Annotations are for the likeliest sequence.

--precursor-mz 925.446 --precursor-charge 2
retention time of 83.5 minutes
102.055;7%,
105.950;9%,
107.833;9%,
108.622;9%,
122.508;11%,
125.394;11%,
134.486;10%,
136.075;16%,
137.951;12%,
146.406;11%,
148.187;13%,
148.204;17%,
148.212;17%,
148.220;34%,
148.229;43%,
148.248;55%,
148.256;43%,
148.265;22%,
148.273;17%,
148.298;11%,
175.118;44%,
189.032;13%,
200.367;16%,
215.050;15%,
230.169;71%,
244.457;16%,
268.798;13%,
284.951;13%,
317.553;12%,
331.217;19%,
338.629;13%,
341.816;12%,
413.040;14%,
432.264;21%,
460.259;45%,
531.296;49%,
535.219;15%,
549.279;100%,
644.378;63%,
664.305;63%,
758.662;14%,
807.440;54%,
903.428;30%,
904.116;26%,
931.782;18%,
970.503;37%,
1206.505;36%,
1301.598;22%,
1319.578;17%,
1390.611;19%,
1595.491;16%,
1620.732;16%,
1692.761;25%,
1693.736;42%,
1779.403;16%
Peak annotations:
| m/z | ion |
|---|---|
| 175.118 | y(1) +R |
| 549.279 | y(5) |
| 664.305 | y(6) +D |
| 1206.505 | y(10) |
| 1319.578 | y(11) +L |
| 1390.611 | y(12) +A |
| 331.217 | b(1) +[+229.1629]-T |
| 460.259 | b(2) +E |
| 531.296 | b(3) +A |
| 644.378 | b(4) +L |
| 807.440 | b(5) +Y |
| 970.503 | b(6) +Y |
| 1301.598 | b(9) +TDD |
| 432.264 | a(2) |
| 102.055 | immonium E |
| 136.075 | immonium Y |
| 230.169 | tag ion |
Sequence: [+229.1629]-TEALYYTDDTAMAR (confident, 99%)
Mods: a TMT 6/10/11-plex tag on the N-terminus
Molecular formula: C77[13C]4H125N18[15N]O28S
Theoretical neutral mass: 1848.8767 Da
Matched intensity: 49%
Bond coverage: 9 of 13
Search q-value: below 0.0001
From protein: ADP-ribosylhydrolase ARH3 (ADPRS, A0ABI7ZRU0)
Location: 74-87
Neutral mass: 1848.877 Da
Residues the ladder does not order: T7-D8, T10-A13

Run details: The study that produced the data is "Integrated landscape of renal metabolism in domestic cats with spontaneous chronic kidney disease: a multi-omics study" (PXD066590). Organism of origin: Felis catus. Conditions of this sample: material: kidney cortex. The protease here was trypsin. The mass spectrometer was Orbitrap Fusion Lumos.